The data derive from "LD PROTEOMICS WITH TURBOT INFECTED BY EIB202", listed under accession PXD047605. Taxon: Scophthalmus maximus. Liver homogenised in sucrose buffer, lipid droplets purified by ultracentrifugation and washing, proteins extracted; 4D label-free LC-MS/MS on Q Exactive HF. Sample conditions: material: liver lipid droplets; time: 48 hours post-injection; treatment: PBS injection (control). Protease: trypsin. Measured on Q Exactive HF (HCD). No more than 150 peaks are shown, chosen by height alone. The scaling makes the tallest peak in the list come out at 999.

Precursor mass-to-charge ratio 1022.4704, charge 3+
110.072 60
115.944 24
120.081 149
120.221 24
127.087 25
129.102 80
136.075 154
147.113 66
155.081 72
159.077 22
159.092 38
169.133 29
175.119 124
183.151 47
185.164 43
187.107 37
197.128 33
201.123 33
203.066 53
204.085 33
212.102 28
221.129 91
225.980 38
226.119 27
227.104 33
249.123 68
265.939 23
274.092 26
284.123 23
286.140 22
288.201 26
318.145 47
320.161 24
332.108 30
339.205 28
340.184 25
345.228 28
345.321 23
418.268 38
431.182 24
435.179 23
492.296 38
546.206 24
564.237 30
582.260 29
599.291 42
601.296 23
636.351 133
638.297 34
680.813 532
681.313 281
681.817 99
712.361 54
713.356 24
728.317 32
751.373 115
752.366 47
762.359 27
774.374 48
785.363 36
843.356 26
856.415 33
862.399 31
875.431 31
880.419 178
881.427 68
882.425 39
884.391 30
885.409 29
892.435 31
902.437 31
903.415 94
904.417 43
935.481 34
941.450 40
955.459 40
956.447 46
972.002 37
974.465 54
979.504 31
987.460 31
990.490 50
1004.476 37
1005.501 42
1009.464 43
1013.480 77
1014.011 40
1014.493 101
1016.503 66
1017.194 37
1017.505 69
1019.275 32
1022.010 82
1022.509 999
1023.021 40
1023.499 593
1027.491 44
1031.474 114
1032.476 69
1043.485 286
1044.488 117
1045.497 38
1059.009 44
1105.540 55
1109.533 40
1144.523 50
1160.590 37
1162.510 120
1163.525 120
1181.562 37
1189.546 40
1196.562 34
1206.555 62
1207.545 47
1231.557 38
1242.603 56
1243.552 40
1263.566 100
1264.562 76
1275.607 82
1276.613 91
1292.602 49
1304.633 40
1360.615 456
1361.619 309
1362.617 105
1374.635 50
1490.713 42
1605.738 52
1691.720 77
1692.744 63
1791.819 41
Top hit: TFADEPLEAGMIVSDEPGYYEDGSFGIR
How sure: 0.90
Modified residues: none
Chemical formula: C136H197N31O48S
Calculated mass: 3064.3648 Da
Precursor mass error: +8.0 ppm
Intensity explained: 53%
Observed mass: 3064.389 Da
Peak identities: 175.12: y1 | 288.20: y2 | 345.23: y3 | 492.30: y4 | 636.35: y6 | 751.37: y7 | 880.42: y8 | 1043.49: y9 | 1206.56: y10 | 1263.57: y11 | 1360.62: y12 | 680.81: y12(2+) | 1691.72: y15 | 249.12: b2 | 320.16: b3 | 564.24: b5 | 774.37: b7 | 903.42: b8 | 974.47: b9 | 1031.47: b10 | 1162.51: b11 | 1275.61: b12 | 1374.64: b13 | 862.40: y8-18 | 1009.46: y18-17(2+) | 1242.60: y23-18(2+) | 885.41: b8-18 | 956.45: b9-18 | 1013.48: b10-18 | 1144.52: b11-18 | 221.13: a2 | 127.09: int. PG-28 | 155.08: int. PG | 187.11: int. VS | 203.07: int. SD | 227.10: int. EP | 284.12: int. EPG | 318.15: int. PGY | 332.11: int. SDE | 431.18: int. VSDE | 599.29: int. PLEAGM | 120.08: imm. F | 136.08: imm. Y | 681.31: y12(2+) iso1 | 681.82: y12(2+) iso2 | 881.43: y8 iso1 | 882.43: y8 iso2 | 904.42: b8 iso1 | 1032.48: b10 iso1 | 1044.49: y9 iso1 | 1045.50: y9 iso2 | 1264.56: y11 iso1 | 1276.61: b12 iso1 | 1361.62: y12 iso1 | 1362.62: y12 iso2